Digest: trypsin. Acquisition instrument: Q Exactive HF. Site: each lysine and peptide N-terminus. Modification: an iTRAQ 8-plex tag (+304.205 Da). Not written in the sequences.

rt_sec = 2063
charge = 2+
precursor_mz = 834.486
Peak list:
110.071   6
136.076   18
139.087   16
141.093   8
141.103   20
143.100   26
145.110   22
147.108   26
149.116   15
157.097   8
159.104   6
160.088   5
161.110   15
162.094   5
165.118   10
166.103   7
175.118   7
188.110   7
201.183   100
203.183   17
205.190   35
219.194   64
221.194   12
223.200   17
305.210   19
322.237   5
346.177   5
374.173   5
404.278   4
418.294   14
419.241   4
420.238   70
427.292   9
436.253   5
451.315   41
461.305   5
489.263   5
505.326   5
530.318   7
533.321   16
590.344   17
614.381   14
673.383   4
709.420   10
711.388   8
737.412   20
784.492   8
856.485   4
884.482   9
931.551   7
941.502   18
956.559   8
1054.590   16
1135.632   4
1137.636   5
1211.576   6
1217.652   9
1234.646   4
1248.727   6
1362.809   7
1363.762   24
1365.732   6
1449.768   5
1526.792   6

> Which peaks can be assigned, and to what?
- 451.32: y1+ +K
- 614.38: y2+ +Y
- 784.49: y4+ +GL
- 931.55: y5+ +F
- 1135.63: y7+ +GF
- 1248.73: y8+ +L
- 420.24: b1+ +D
- 533.32: b2+ +L
- 590.34: b3+ +G
- 737.41: b4+ +F
- 884.48: b5+ +F
- 941.50: b6+ +G
- 1054.59: b7+ +L
- 1217.65: b8+ +Y
- 505.33: a2+
- 709.42: a4+
- 856.49: a5+
- 136.08: immonium Y
- 305.21: whole tag

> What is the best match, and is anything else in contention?
DLGFFGLYK (99%)

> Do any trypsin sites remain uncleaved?
No, none.

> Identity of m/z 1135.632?
The peak at m/z 1135.632 comes from y7+, that is, the last 7 residues (GFFGLYK), charge 1+.

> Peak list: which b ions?
b1, b2, b3, b4, b5, b6, b7 and b8.